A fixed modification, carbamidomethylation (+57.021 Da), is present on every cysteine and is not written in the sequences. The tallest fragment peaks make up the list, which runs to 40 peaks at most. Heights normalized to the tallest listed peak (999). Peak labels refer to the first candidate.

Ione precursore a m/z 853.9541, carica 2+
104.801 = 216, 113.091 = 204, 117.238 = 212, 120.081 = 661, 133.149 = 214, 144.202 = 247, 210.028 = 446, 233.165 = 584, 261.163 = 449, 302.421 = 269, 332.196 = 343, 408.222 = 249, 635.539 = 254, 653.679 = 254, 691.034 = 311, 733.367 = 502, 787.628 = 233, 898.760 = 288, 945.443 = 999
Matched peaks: 733.367: y7; 945.443: y9 +PD; 261.163: b2 +FI; 408.222: b3 +F; 233.165: a2; 332.196: IFA internal; 120.081: immonium F
Top candidate: FIFALGIPDVGEETAK
Estimated confidence: 90%
PTMs: none
Formula: C80H123N17O24
Calculated monoisotopic mass: 1705.8927 Da
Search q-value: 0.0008
Residues whose order the peaks leave open: F1-I2, A4-I7, P8-D9, V10-K16

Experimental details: The protease here was trypsin. Instrument of acquisition: Orbitrap Fusion. The software merged each recognised isotope cluster into one peak at charge 1.